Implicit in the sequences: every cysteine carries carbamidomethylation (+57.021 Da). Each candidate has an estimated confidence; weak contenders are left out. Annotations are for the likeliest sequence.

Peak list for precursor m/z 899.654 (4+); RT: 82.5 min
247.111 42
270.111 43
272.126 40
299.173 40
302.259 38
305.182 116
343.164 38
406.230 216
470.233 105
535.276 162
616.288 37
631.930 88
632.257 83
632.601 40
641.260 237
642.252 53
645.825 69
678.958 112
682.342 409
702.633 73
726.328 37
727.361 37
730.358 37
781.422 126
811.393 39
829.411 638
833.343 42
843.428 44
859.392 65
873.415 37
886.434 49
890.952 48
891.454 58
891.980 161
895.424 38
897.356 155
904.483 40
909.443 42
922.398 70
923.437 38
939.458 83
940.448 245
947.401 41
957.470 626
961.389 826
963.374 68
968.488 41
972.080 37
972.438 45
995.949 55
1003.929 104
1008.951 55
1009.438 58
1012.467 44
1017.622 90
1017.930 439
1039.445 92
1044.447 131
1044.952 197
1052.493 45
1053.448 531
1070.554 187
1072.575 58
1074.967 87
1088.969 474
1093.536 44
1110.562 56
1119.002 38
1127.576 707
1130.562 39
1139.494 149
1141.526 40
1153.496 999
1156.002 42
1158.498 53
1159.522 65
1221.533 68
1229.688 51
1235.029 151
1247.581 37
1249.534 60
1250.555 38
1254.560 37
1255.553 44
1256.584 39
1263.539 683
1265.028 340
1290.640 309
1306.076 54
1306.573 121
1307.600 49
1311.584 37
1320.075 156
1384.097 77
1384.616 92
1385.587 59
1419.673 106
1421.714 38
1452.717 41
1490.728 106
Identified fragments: 305.182 = y(3) +SAK, 406.230 = y(4) +T, 535.276 = y(5) +E, 682.342 = y(6) +F, 829.411 = y(7) +F, 957.470 = y(8) +Q, 1070.554 = y(9) +I, 1127.576 = y(10) +G, 1290.640 = y(11) +Y, 645.825 = y(11)++, 1419.673 = y(12) +E, 1490.728 = y(13) +A, 811.393 = y(22)+++, 897.356 = b(15)++, 961.389 = b(16)++ +Q, 641.260 = b(16)+++, 1017.930 = b(17)++ +L, 678.958 = b(17)+++, 1053.448 = b(18)++ +A, 702.633 = b(18)+++, 1088.969 = b(19)++ +A, 1153.496 = b(20)++ +E, 1235.029 = b(21)++ +Y, 1263.539 = b(22)++ +G, 1320.075 = b(23)++ +I, 1384.097 = b(24)++ +Q, 972.080 = b(25)+++ +F, 939.458 = y(8)-H2O, 940.448 = y(8)-NH3, 470.233 = y(8)-H2O++, 1110.562 = y(10)-NH3, 1044.447 = b(18)-H2O++, 1044.952 = b(18)-NH3++, 272.126 = AAE internal, 299.173 = GIQ internal
Potential peptides:
* CDMDEDR[+14.0157]EVSREEGAQLAAEYGIQFFETSAK, 10%
* CDMDEDREVSR[+14.0157]EEGAQLAAEYGIQFFETSAK, 10%
* CD[+14.0157]MDEDREVSREEGAQLAAEYGIQFFETSAK, 10%
* CDMD[+14.0157]EDREVSREEGAQLAAEYGIQFFETSAK, 10%
Same sequence; the site is what is uncertain.

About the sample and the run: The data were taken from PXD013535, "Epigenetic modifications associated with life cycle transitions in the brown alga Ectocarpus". Derived from Ectocarpus siliculosus. Conditions of this sample: strain: Ec32; material: histones from isolated nuclei; extract: acid-extracted histones, SDS-PAGE gel band, protease digest. Cleavage enzyme: trypsin. Spectra were recorded on Q Exactive HF-X using HCD fragmentation.